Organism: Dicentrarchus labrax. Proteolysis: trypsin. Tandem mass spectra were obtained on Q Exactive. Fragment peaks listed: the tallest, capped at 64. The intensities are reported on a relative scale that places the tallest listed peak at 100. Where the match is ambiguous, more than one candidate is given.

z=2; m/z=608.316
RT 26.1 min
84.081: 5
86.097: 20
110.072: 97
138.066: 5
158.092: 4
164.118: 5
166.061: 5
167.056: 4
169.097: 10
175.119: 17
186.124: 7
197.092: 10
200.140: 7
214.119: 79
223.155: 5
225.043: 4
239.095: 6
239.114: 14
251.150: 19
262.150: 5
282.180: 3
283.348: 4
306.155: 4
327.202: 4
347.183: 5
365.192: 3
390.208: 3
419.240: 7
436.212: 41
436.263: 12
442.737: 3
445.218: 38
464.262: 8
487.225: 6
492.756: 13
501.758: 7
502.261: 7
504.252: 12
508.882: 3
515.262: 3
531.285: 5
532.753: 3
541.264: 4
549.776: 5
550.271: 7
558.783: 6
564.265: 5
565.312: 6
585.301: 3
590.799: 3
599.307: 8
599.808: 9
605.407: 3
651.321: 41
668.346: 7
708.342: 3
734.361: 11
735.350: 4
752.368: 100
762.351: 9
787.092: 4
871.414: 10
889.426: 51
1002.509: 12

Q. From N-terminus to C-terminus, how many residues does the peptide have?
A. The peptide has 10 residues.

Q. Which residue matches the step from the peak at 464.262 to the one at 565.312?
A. The residue mass of threonine (T) is 101.048, which matches the gap of 101.050.

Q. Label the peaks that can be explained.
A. 175.12 is y1 +R; 262.15 is y2 +S; 390.21 is y3 +Q; 504.25 is y4 +N; 651.32 is y5 +F; 752.37 is y6 +T; 889.43 is y7 +H; 445.22 is y7²⁺; 1002.51 is y8 +I; 501.76 is y8²⁺; 558.78 is y9²⁺ +N; 214.12 is b2 +VN; 327.20 is b3 +I; 464.26 is b4 +H; 565.31 is b5 +T; 158.09 is y1-NH3; 487.23 is y4-NH3; 734.36 is y6-H2O; 871.41 is y7-H2O; 436.21 is y7-H2O²⁺; 492.76 is y8-H2O²⁺; 549.78 is y9-H2O²⁺; 550.27 is y9-NH3²⁺; 197.09 is b2-NH3; 186.12 is a2; 436.26 is a4; 599.31 is prec-H2O²⁺; 599.81 is prec-NH3²⁺; 223.16 is internal-IH-CO; 239.11 is internal-HT; 251.15 is internal-IH; 365.19 is internal-NIH; 86.10 is imm(L/I); 110.07 is imm(H); 502.26 is y8²⁺ iso1

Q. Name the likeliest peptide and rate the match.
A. {"VNIHTFNQSR": "99%"}

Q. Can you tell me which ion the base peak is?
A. That's y6 at m/z 752.368, in other words the last 6 residues (TFNQSR), charge 1+.

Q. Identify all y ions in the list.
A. y1, y2, y3, y4, y5, y6, y7, y8 and y9.

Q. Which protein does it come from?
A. UTP--glucose-1-phosphate uridylyltransferase (LOC127355046, A0A8C4E224), residues 184 to 193.